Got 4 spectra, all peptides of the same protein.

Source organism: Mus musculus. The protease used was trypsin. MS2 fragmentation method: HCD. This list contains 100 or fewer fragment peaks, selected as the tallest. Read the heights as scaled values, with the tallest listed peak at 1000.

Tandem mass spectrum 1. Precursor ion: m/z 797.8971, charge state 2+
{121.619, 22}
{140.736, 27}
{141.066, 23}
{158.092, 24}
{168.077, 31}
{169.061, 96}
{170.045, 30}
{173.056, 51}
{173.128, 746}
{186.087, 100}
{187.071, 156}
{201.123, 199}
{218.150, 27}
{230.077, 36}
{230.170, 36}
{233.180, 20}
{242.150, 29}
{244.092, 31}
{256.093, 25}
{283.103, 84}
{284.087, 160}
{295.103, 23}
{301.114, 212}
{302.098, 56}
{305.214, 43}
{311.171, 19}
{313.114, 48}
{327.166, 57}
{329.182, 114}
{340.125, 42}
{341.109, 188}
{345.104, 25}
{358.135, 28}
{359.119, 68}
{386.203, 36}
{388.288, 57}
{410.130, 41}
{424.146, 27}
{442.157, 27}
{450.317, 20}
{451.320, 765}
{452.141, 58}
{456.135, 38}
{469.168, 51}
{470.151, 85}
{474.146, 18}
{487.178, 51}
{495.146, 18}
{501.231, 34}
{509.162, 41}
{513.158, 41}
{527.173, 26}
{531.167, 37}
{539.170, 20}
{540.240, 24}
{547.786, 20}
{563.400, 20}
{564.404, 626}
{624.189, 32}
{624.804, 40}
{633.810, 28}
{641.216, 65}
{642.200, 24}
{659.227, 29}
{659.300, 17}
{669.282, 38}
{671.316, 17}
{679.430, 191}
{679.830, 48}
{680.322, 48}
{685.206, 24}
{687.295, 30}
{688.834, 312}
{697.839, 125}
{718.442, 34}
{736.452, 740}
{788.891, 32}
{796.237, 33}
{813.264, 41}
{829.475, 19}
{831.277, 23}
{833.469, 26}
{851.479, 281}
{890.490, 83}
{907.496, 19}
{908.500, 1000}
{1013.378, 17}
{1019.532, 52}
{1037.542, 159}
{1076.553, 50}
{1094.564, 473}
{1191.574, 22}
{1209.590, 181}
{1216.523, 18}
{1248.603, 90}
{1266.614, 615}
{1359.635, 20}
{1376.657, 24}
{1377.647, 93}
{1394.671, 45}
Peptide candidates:
#1 SIQGDGEGDGDLK[+304.2071]: near certain
Fragment matches: {"int(QG-CO)": 158.092, "int(GE-H2O)": 169.061, "int(GD)": 173.056, "a2+": 173.128, "int(QG)": 186.087, "int(GE)": 187.071, "b2+": 201.123, "int(GDG)": 230.077, "int(IQ)": 242.150, "int(GEG)": 244.092, "int(DGE-H2O)": 284.087, "int(QGD)": 301.114, "int(DGE)": 302.098, "whole tag": 305.214, "b3-H2O+": 311.171, "b3+": 329.182, "int(GDGD)": 345.104, "int(QGDG)": 358.135, "int(GDGE)": 359.119, "b4+": 386.203, "y1+": 451.320, "b5+": 501.231, "b6-H2O+": 540.240, "y8++": 547.786, "y2+": 564.404, "y10-H2O++": 624.804, "y10++": 633.810, "a7+": 659.300, "b7-H2O+": 669.282, "y3+": 679.430, "b7+": 687.295, "y11-H2O++": 688.834, "y11++": 697.839, "y4-H2O+": 718.442, "y4+": 736.452, "parent-H2O++": 788.891, "y5-H2O+": 833.469, "y5+": 851.479, "y6-H2O+": 890.490, "y6+": 908.500, "b11-H2O+": 1013.378, "y7-H2O+": 1019.532, "y7+": 1037.542, "y8-H2O+": 1076.553, "y8+": 1094.564, "y9-H2O+": 1191.574, "y9+": 1209.590, "y10-H2O+": 1248.603, "y10+": 1266.614, "y11-H2O+": 1376.657, "y11-NH3+": 1377.647, "y11+": 1394.671}

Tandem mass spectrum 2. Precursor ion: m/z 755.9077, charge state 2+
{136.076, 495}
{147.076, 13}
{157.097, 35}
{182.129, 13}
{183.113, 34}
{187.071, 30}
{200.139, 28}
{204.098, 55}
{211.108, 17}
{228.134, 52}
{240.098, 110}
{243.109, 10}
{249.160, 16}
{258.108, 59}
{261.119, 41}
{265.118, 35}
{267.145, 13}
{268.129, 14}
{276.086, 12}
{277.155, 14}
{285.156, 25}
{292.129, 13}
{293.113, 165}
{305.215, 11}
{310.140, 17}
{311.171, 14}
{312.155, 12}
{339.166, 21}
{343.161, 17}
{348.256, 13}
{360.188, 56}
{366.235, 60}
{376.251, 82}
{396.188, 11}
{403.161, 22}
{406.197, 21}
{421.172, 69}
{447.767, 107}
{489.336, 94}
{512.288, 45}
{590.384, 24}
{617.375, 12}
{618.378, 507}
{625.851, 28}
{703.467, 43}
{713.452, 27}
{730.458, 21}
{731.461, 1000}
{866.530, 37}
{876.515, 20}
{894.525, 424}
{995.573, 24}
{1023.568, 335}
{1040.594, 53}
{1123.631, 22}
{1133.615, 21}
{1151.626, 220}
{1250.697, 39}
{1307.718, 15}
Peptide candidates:
#1 [+304.2071]-AIEIYEQVGAN: near certain
Fragment matches: {"Imm-Y": 136.076, "int(VG)": 157.097, "y2-NH3+": 187.071, "int(QV-CO)": 200.139, "y2+": 204.098, "int(QV)": 228.134, "int(EQ-H2O)": 240.098, "y3-H2O+": 243.109, "int(IY-CO)": 249.160, "int(EQ)": 258.108, "y3+": 261.119, "int(YE-CO)": 265.118, "int(IY)": 277.155, "int(QVG)": 285.156, "int(YE)": 293.113, "whole tag": 305.215, "y4-NH3+": 343.161, "a1+": 348.256, "y4+": 360.188, "b1+": 376.251, "int(YEQ-H2O)": 403.161, "int(EIY)": 406.197, "int(YEQ)": 421.172, "b2+": 489.336, "a3+": 590.384, "b3+": 618.378, "a4+": 703.467, "b4-H2O+": 713.452, "b4+": 731.461, "a5+": 866.530, "b5-H2O+": 876.515, "b5+": 894.525, "a6+": 995.573, "b6+": 1023.568, "a7+": 1123.631, "b7-H2O+": 1133.615, "b7+": 1151.626, "b8+": 1250.697, "b9+": 1307.718}

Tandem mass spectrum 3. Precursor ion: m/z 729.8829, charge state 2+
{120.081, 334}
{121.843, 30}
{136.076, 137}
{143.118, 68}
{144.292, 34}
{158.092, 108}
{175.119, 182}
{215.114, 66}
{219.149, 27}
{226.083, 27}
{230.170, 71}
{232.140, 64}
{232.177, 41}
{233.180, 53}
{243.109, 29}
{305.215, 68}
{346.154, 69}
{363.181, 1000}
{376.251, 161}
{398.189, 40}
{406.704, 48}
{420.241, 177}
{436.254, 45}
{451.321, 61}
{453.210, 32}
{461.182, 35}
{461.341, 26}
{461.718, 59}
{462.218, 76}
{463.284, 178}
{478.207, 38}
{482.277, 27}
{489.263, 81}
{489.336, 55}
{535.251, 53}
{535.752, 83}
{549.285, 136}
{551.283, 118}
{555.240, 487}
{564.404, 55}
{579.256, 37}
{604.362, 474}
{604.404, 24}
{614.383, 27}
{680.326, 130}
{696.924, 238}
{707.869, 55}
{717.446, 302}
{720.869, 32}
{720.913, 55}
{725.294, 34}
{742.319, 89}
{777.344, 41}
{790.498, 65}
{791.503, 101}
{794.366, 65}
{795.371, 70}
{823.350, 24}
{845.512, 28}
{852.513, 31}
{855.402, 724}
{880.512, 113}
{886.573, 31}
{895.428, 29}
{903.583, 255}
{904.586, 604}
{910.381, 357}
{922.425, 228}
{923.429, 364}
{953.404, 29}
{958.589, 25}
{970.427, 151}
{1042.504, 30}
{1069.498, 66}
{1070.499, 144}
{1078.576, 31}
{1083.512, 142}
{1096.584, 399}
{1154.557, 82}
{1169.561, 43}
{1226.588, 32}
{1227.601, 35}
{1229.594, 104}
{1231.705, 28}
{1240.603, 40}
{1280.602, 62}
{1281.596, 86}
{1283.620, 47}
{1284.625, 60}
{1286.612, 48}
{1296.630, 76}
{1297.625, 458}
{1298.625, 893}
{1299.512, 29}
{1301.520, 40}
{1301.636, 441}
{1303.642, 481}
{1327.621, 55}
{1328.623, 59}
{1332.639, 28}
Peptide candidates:
#1 [+304.2071]-AIDIYTDMGR: near certain
Fragment matches: {"Imm-Y": 136.076, "y1-NH3+": 158.092, "y1+": 175.119, "y2-NH3+": 215.114, "y2+": 232.140, "whole tag": 305.215, "y3-NH3+": 346.154, "y3+": 363.181, "b1+": 376.251, "y4-NH3+": 461.182, "a2+": 461.341, "y4+": 478.207, "b2+": 489.336, "y5+": 579.256, "b3+": 604.362, "b4+": 717.446, "y6-NH3+": 725.294, "y6+": 742.319, "a5+": 852.513, "y7+": 855.402, "b5+": 880.512, "y8-NH3+": 953.404, "y8+": 970.427, "b7-H2O+": 1078.576, "y9+": 1083.512, "b7+": 1096.584}

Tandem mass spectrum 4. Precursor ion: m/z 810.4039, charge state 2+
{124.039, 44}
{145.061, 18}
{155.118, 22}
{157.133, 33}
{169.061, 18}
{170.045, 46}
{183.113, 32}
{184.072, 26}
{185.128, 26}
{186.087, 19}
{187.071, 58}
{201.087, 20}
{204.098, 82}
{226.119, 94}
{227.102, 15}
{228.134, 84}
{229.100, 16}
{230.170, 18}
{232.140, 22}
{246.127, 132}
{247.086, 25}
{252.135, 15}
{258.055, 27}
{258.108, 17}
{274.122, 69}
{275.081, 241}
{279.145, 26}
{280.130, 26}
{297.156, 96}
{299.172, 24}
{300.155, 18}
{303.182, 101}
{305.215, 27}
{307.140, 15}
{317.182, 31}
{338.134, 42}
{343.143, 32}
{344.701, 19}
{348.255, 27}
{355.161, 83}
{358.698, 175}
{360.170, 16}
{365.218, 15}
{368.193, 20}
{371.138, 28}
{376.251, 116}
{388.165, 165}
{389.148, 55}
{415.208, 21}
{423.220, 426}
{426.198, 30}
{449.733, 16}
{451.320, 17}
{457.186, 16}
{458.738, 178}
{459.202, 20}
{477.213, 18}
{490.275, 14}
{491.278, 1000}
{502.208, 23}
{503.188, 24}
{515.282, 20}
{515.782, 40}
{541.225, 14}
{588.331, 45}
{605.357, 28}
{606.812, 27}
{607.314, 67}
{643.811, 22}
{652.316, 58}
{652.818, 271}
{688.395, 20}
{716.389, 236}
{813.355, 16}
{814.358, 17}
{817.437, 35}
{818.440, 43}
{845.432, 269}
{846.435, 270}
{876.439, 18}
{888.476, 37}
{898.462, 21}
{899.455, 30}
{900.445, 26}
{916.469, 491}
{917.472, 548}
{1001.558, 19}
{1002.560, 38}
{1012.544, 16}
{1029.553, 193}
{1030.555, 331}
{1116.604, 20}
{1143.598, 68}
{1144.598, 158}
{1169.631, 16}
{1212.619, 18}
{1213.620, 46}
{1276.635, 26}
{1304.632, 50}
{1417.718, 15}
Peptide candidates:
#1 [+304.2071]-ADPQEAINC[+57.0215]LNA: near certain
Fragment matches: {"y2-H2O+": 186.087, "y2-NH3+": 187.071, "y2+": 204.098, "y3-H2O+": 299.172, "y3-NH3+": 300.155, "whole tag": 305.215, "y3+": 317.182, "a1+": 348.255, "int(PQE)": 355.161, "b1+": 376.251, "int(INC[+57.0215])": 388.165, "int(PQEA)": 426.198, "y4-H2O+": 459.202, "y4+": 477.213, "b2+": 491.278, "int(NC[+57.0215]LN)": 502.208, "b3+": 588.331, "a4+": 688.395, "b4+": 716.389, "a5+": 817.437, "b5+": 845.432, "b5+ M+1": 846.435, "a6+": 888.476, "b6-H2O+": 898.462, "b6+": 916.469, "b6+ M+1": 917.472, "a7+": 1001.558, "b7+": 1029.553, "b8+": 1143.598}

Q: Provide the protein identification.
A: Beta-soluble NSF attachment protein (Napb, P28663).

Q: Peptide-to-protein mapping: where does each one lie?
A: ADPQEAINCLNA (95-106), AIDIYTDMGR (107-116), AIEIYEQVGAN (181-191), SIQGDGEGDGDLK (286-298).

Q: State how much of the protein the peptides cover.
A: Sequence coverage: 46/298 residues, 15%.